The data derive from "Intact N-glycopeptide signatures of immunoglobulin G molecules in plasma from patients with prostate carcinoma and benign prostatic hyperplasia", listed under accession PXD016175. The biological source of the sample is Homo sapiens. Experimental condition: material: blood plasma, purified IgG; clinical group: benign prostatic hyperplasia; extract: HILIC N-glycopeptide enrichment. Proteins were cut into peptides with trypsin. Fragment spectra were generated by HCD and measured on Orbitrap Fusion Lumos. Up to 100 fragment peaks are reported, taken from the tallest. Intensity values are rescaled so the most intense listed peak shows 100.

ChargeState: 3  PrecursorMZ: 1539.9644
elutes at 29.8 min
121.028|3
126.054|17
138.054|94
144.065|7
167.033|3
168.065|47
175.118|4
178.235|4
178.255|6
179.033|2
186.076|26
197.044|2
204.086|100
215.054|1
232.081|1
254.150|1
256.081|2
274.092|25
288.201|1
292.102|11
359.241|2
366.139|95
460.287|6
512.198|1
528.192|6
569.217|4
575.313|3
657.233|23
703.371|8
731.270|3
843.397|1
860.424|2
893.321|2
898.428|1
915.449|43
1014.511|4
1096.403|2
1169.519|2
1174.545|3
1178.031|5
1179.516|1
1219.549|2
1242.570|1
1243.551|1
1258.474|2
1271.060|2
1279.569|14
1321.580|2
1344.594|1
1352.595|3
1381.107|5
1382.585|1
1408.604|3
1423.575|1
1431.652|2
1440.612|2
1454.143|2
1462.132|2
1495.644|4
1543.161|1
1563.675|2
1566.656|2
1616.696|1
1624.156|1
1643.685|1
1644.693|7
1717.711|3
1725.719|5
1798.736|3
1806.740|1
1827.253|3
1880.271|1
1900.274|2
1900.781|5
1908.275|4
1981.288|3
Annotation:
  175.118 y1 +R
  288.201 y2 +I
  359.241 y3 +A
  460.287 y4 +T
  575.313 y5 +D
  703.371 y6 +Q
  915.449 y8 +PD
  1014.511 y9 +V
  1174.545 y10 +C(cam)
  1321.580 y11 +M(ox)
  1408.604 y12 +S
  1495.644 y13 +S
  860.424 b8
  1440.612 b13
  898.428 y8-NH3
  1431.652 y13-CH4SO
  254.150 b3-H2O
  843.397 b8-NH3
  1423.575 b13-NH3
  138.054 oxonium HexNAc fragment
  144.065 oxonium HexNAc fragment
  168.065 oxonium HexNAc-2H2O
  186.076 oxonium HexNAc-H2O
  204.086 oxonium HexNAc
  274.092 oxonium NeuAc-H2O
  292.102 oxonium NeuAc
  366.139 oxonium HexHexNAc
  512.198 oxonium HexHexNAcFuc
  528.192 oxonium Hex2HexNAc
  657.233 oxonium HexHexNAcNeuAc
  1178.031 Y0^2
  1279.569 Y1^2
  1352.595 Y1+Fuc^2
  1381.107 Y2^2
  1454.143 Y2+Fuc^2
  1462.132 Y3^2
  1543.161 Y4^2
Proposed sequence: GLTFQQN(HexNAc5Hex5Fuc1NeuAc1)ASSM(ox)C(cam)VPDQDTAIR
Match confidence: fairly confident
Elemental formula: C183H297N35O98S2; Calculated mass: 4616.8774 Da; Precursor error: -1.3 ppm; Share of listed intensity explained: 84%; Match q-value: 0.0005; Precursor neutral mass: 4616.871 Da; Stretches of unproven order: G1-A8, P14-D15